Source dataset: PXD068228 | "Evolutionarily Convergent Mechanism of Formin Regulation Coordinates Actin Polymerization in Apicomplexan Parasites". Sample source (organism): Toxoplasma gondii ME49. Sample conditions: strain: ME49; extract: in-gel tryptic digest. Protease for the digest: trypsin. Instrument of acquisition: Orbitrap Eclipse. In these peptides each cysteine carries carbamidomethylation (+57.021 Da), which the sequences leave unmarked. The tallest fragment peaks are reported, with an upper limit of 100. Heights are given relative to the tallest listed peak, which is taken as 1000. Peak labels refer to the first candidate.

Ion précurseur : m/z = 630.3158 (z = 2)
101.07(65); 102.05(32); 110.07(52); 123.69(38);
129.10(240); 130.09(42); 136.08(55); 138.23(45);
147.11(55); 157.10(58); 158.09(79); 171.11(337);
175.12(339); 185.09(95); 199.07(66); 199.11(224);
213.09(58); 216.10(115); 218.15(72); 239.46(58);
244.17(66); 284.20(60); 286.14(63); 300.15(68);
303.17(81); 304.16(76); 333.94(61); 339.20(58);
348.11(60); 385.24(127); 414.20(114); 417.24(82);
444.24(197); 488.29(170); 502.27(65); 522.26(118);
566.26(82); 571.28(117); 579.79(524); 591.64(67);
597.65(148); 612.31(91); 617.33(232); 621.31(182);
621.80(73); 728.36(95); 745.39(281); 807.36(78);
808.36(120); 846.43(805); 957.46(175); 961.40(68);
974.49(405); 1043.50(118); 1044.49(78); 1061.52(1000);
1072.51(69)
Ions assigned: y1 +R at 175.12; y2 +E at 304.16; y3 +L at 417.24; y4 +A at 488.29; y5 +E at 617.33; y6 +Q at 745.39; y7 +T at 846.43; y8 +Q at 974.49; y9 +S at 1061.52; y10++ +P at 579.79; b2 +TP at 199.11; b3 +S at 286.14; b4 +Q at 414.20; y1-NH3 at 158.09; y6-NH3 at 728.36; y8-NH3 at 957.46; y9-H2O at 1043.50; y9-NH3 at 1044.49; y9-H2O++ at 522.26; y10-NH3++ at 571.28; a2 at 171.11; p-H2O++ at 621.31; p-NH3++ at 621.80; internal-PS-CO at 157.10; internal-PS at 185.09; internal-SQ at 216.10; imm(Q) at 101.07; imm(E) at 102.05
Peptide: TPSQTQEALER
Probability: 99%
Modified residues: none
Molecular formula: C51H86N16O21
Theoretical neutral mass: 1258.6153 Da
Precursor mass error: +1.4 ppm
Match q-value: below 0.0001
From protein: Phospholipid-transporting ATPase (TGME49_224190, S8EX48)
Neutral mass: 1258.617 Da
Order not fixed by the main ion series: none